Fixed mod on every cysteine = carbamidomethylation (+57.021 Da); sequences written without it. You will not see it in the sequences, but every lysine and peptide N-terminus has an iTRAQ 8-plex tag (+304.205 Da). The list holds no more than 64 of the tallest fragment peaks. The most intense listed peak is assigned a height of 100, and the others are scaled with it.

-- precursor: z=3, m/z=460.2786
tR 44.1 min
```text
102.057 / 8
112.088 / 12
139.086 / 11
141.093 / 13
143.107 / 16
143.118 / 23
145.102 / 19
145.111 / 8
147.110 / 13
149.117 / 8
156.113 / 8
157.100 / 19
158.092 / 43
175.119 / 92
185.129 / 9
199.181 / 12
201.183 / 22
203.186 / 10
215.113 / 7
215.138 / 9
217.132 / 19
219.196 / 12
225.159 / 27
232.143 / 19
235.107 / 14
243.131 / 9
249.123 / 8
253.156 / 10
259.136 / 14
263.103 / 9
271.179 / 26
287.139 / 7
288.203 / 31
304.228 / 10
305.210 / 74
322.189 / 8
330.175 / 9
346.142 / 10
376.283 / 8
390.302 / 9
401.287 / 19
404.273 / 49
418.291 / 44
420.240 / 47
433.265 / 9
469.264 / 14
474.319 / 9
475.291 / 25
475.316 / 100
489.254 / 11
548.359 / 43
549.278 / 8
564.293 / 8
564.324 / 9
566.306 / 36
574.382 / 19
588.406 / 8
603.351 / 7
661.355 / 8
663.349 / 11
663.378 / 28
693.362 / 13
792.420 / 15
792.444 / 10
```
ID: IGLENFLLR
How sure: 99%
Precursor error: -10.7 ppm
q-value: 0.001
Protein's organism: Felis catus
Residues the ladder does not order: E4-N5
Ions assigned:
```text
102.057 / 8 <?>
112.088 / 12 <immonium R-NH3>
139.086 / 11 <?>
141.093 / 13 <?>
143.107 / 16 <?>
143.118 / 23 <?>
145.102 / 19 <?>
145.111 / 8 <?>
147.110 / 13 <?>
149.117 / 8 <?>
156.113 / 8 <?>
157.100 / 19 <?>
158.092 / 43 <y1-NH3>
175.119 / 92 <y1>
185.129 / 9 <?>
199.181 / 12 <?>
201.183 / 22 <?>
203.186 / 10 <?>
215.113 / 7 <?>
215.138 / 9 <?>
217.132 / 19 <?>
219.196 / 12 <?>
225.159 / 27 <?>
232.143 / 19 <?>
235.107 / 14 <?>
243.131 / 9 <?>
249.123 / 8 <?>
253.156 / 10 <?>
259.136 / 14 <?>
263.103 / 9 <?>
271.179 / 26 <y2-NH3>
287.139 / 7 <?>
288.203 / 31 <y2>
304.228 / 10 <?>
305.210 / 74 <?>
322.189 / 8 <?>
330.175 / 9 <?>
346.142 / 10 <?>
376.283 / 8 <?>
390.302 / 9 <a1>
401.287 / 19 <y3>
404.273 / 49 <?>
418.291 / 44 <b1>
420.240 / 47 <?>
433.265 / 9 <?>
469.264 / 14 <?>
474.319 / 9 <?>
475.291 / 25 <?>
475.316 / 100 <b2>
489.254 / 11 <?>
548.359 / 43 <y4>
549.278 / 8 <?>
564.293 / 8 <?>
564.324 / 9 <?>
566.306 / 36 <?>
574.382 / 19 <?>
588.406 / 8 <b3>
603.351 / 7 <?>
661.355 / 8 <?>
663.349 / 11 <?>
663.378 / 28 <?>
693.362 / 13 <?>
792.420 / 15 <?>
792.444 / 10 <?>
```

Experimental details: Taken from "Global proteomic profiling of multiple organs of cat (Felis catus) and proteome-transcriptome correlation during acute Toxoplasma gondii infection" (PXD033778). This one is from Felis catus. The sample: time: 7 days post-infection. Protease for the digest: trypsin. Instrument used: TripleTOF 5600.